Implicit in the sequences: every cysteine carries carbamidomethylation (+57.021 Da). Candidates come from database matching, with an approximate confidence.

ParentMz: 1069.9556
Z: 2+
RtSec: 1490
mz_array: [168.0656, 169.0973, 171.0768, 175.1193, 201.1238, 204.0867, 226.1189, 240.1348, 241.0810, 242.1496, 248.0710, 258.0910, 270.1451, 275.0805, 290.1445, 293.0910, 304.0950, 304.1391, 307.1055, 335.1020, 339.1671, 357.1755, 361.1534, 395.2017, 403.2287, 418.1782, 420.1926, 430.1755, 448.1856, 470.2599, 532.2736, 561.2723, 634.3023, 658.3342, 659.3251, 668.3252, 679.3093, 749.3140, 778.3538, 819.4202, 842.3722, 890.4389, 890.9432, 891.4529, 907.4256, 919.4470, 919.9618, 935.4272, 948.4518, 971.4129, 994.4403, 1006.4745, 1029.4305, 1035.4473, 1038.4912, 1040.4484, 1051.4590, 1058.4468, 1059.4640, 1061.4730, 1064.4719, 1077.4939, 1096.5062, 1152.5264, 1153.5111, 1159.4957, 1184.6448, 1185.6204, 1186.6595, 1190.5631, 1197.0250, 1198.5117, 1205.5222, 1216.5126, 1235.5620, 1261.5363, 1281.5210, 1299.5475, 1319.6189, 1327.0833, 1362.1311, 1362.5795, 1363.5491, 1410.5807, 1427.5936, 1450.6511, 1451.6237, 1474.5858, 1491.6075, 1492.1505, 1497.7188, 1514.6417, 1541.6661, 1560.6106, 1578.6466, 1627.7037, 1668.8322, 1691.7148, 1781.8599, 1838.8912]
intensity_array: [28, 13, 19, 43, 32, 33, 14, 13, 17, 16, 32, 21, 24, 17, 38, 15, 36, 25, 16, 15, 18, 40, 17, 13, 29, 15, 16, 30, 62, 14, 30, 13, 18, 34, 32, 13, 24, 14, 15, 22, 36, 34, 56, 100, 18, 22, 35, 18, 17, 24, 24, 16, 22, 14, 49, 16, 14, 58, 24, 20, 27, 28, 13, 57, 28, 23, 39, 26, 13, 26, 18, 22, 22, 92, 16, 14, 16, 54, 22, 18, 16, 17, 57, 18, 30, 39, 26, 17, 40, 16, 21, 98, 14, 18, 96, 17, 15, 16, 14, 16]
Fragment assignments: 175.1193 (y1); 201.1238 (b2); 270.1451 (b3-H2O); 290.1445 (y2); 335.1020 (internal SSC); 361.1534 (internal SCI); 403.2287 (y3); 420.1926 (a4); 430.1755 (b4-H2O); 448.1856 (b4); 532.2736 (y4); 561.2723 (b5); 679.3093 (y5); 842.3722 (y6); 971.4129 (y7); 1040.4484 (y8-H2O); 1058.4468 (y8); 1159.4957 (y9); 1198.5117 (y10-H2O); 1216.5126 (y10); 1299.5475 (y11-CH4SO); 1363.5491 (y11); 1474.5858 (y12-NH3); 1491.6075 (y12); 1514.6417 (y13-CH4SO); 1578.6466 (y13); 1691.7148 (y14)
Likeliest peptide: ISSCISQM(+15.99)GTSEYM(+15.99)EIDR
Confidence in the match: 99%
Mods: oxidation on M8 and oxidation on M14
Calculated mass: 2137.8966 Da
Mass error: +0.0 ppm
Share of listed intensity explained: 37%
Backbone bonds with an ion: 15 of 17
Protein: Sorting nexin (PMEA_00013093, A0AAU9WW51)
Residues: 245-262

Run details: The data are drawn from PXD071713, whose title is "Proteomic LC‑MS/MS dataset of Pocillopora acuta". This sample is of Pocillopora acuta origin. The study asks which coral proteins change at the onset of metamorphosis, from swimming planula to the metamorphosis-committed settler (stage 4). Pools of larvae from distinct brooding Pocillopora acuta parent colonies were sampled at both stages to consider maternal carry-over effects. The sample: material: whole larvae (pool of 10); time: planula larva. Digestion of the proteins employed trypsin. Acquired on Q Exactive HF with HCD.